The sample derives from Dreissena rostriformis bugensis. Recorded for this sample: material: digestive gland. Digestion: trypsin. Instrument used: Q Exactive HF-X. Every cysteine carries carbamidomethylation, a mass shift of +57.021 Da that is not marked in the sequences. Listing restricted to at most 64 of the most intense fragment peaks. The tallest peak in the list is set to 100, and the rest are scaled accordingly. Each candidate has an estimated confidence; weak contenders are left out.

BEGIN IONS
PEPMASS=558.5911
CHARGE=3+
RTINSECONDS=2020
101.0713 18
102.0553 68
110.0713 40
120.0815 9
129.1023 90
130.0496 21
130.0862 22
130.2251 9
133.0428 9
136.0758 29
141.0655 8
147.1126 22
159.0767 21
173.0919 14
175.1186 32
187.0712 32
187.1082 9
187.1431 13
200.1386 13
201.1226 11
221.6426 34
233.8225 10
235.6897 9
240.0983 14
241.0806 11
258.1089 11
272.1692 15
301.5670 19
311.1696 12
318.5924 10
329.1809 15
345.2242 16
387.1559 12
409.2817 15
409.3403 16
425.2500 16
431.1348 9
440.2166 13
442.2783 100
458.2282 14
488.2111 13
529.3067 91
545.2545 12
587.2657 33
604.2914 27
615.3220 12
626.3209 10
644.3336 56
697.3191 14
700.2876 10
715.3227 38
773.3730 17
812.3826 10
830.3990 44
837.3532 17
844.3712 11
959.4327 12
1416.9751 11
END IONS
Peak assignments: y1 175.12 | y3 345.22 | y4 442.28 | y4++ 221.64 | y5 529.31 | y6 644.33 | y7 773.37 | y8 830.40 | y9 959.43 | b2 200.14 | b3 329.18 | b4 458.23 | b5 587.27 | b6 715.32 | b7 844.37 | y4-NH3 425.25 | y6-H2O 626.32 | y8-H2O 812.38 | b3-H2O 311.17 | b4-H2O 440.22 | b6-H2O 697.32 | int(EG-CO) 159.08 | int(EG) 187.07 | int(EQ-H2O) 240.10 | int(EQ) 258.11 | immonium Q 101.07 | immonium E 102.06
Possible sequences:
1. KAEEEQEGEDSPGLR: almost certain, 99%
Modified residues: none
Formula: C67H108N20O30
Explained intensity: 59%
Cleavages seen: 12 of 14
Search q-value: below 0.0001
From protein: Mcm6 C-terminal winged-helix domain-containing protein (DPMN_078435, A0A9D4BP62)
Protein positions: 106-120
Measured neutral mass: 1672.751 Da
Order not fixed by the main ion series: K1-A2, G13-L14